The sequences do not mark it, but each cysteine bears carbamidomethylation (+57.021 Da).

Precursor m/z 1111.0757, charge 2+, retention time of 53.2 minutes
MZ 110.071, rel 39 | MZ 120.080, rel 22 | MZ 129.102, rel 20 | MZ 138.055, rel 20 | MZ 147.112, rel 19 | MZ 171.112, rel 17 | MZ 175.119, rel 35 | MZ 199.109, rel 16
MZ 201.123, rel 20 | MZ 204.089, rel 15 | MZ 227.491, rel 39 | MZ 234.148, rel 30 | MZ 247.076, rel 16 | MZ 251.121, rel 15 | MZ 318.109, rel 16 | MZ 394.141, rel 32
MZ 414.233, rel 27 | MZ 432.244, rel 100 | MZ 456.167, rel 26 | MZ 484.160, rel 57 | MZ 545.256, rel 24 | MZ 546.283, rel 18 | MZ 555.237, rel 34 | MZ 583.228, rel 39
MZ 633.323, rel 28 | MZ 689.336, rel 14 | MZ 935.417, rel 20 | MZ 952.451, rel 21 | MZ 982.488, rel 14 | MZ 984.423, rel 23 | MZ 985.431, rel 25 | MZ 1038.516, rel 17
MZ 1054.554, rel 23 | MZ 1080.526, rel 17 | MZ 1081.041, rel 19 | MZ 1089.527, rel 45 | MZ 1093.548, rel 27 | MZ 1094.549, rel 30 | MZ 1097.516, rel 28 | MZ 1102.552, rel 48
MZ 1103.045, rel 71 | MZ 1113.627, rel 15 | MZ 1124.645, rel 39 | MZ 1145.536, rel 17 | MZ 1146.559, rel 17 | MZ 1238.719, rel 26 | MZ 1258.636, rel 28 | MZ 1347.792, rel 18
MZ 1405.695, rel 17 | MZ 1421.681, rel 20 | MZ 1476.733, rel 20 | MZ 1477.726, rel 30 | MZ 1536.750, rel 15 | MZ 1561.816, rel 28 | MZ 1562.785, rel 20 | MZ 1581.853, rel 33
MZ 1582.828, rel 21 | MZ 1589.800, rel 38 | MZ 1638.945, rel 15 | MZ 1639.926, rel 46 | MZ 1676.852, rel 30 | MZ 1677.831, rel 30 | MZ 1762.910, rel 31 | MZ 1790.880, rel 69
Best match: ACDHVTSNVLPLLLEQFHK - probable
Formula: C99H157N27O29S
Calculated mass: 2220.1361 Da
Share of listed intensity explained: 35%
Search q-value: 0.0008
Organism: Bos taurus
Matched peaks: 110.071: immonium H, 120.080: immonium F, 129.102: y1-H2O, 147.112: y1, 414.233: int. SNVL, 456.167: a4, 484.160: b4, 555.237: a5, 583.228: b5, 984.423: b9, 985.431: b9 isotope, 1097.516: b10, 1102.552: precursor-NH3^2, 1103.045: precursor-NH3^2 isotope, 1124.645: y9, 1638.945: y14, 1762.910: a16, 1790.880: b16

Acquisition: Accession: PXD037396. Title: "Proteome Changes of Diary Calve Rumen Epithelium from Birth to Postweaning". Sample: Bos taurus. Conditions of this sample: strain: Holstein; material: rumen epithelium. The proteins had been digested by trypsin. Spectra were acquired by HCD fragmentation; the instrument was Q Exactive HF.